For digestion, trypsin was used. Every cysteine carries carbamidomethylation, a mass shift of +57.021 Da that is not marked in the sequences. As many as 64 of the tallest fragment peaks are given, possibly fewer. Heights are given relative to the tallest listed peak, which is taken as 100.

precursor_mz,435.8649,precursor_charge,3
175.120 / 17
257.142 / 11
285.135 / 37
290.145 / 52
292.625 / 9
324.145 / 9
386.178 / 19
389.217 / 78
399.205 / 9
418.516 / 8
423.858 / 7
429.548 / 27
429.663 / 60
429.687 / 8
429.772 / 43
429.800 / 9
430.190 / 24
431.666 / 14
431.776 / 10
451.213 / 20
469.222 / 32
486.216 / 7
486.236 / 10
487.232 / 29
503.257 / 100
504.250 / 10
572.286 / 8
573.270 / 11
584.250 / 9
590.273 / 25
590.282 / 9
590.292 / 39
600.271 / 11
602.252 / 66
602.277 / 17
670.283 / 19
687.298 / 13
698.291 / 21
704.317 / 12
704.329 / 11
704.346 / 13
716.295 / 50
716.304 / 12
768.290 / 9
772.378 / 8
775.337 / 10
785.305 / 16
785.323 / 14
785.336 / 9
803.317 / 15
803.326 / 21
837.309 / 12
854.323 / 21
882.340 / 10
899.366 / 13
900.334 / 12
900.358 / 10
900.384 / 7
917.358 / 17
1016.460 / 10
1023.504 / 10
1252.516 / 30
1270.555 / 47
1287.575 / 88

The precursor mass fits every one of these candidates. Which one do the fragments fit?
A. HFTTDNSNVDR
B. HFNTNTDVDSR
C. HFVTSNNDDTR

A = HFTTDNSNVDR. Matches among the b and y ions: 14 for A, 2 for B and 3 for C.

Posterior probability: 0.99
Fragment matches: 503.257 y4, 389.217 y3, 602.252 b5, 290.145 y2, 590.292 y5, 285.135 b2, 469.222 b4-H2O, 487.232 b4, 430.190 precursor-NH3 3+, 698.291 b6-H2O, 803.326 b7, 386.178 b3, 175.120 y1, 917.358 b8, 785.323 b7-H2O, 899.366 b8-H2O, 687.298 y6-NH3, 716.304 b6, 704.329 y6, 257.142 a2, 573.270 y5-NH3, 775.337 a7, 486.236 y4-NH3, 1016.460 b9, 900.358 b8-NH3, 584.250 b5-H2O, 292.625 b5-H2O 2+, 572.286 y5-H2O